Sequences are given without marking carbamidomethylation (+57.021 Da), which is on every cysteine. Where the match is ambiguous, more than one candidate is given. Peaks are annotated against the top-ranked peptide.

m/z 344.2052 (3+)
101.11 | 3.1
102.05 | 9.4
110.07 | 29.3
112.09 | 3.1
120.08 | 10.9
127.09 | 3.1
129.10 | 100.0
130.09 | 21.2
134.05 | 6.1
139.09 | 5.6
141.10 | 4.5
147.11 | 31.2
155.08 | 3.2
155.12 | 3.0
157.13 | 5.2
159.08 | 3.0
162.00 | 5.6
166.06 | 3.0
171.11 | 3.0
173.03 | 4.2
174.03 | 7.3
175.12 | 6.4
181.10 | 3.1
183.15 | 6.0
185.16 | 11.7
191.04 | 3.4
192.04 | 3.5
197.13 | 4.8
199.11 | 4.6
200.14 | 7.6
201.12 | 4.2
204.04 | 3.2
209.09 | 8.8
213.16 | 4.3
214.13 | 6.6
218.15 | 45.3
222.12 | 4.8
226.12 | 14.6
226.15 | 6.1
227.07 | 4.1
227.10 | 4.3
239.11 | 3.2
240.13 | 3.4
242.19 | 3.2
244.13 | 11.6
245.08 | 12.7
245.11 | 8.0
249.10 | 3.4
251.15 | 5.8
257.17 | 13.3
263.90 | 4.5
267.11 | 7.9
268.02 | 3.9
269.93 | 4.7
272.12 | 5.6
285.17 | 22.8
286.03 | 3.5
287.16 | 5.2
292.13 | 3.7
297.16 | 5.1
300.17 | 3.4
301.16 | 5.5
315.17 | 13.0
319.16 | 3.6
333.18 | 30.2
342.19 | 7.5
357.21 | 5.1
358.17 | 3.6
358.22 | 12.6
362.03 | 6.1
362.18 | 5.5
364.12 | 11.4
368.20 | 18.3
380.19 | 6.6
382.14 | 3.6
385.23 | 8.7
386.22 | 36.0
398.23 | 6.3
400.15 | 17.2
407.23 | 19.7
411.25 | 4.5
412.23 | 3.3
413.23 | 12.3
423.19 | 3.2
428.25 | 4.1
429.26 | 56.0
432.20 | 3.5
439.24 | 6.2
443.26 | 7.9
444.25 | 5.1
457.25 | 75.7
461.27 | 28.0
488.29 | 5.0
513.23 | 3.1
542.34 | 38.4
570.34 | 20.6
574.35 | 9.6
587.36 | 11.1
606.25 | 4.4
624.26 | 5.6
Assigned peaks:
147.11  y1 +K
218.15  y2 +A
333.18  y3 +D
461.27  y4 +K
574.35  y5 +I
214.13  b2 +RG
285.17  b3 +A
386.22  b4 +T
457.25  b5 +A
570.34  b6 +I
407.23  b8^2+ +KD
129.10  y1-H2O
130.09  y1-NH3
200.14  y2-H2O
201.12  y2-NH3
315.17  y3-H2O
443.26  y4-H2O
444.25  y4-NH3
368.20  b4-H2O
439.24  b5-H2O
398.23  b8-H2O^2+
257.17  a3
358.22  a4
429.26  a5
542.34  a6
226.12  internal ATA-H2O
244.13  internal ATA
357.21  internal IKD
428.25  internal AIKD
101.11  Imm-K
112.09  Imm-R-NH3
Suggested sequence: RGATAIKDAK
Confidence in the match: almost certain, 99%
Theoretical neutral mass: 1029.5931 Da; Bond coverage: 8 of 9; Protein: Phosphoglycerate mutase 2 (Pgam2, O70250); Location: 40-49; Protein's organism: Mus musculus

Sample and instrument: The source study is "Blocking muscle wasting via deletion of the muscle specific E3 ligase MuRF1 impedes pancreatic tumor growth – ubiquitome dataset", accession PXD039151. The analysed material came from Mus musculus. The study asks whether the muscle-specific E3 ubiquitin ligase MuRF1 is required for muscle wasting caused by pancreatic cancer. Wild-type and MuRF1 knockout mice received orthotopic KPC pancreatic tumor cells or saline (sham), and tibialis anterior muscles were collected over tumor progression. This dataset covers the ubiquitinome, measured on pooled muscle samples per group. Conditions of this sample: material: tibialis anterior muscle (pooled); extract: diGly (K-ε-GG) ubiquitin remnant peptide enrichment. Proteolysis: trypsin. Mass spectrometer: Orbitrap Fusion Lumos. Fragmentation method: HCD.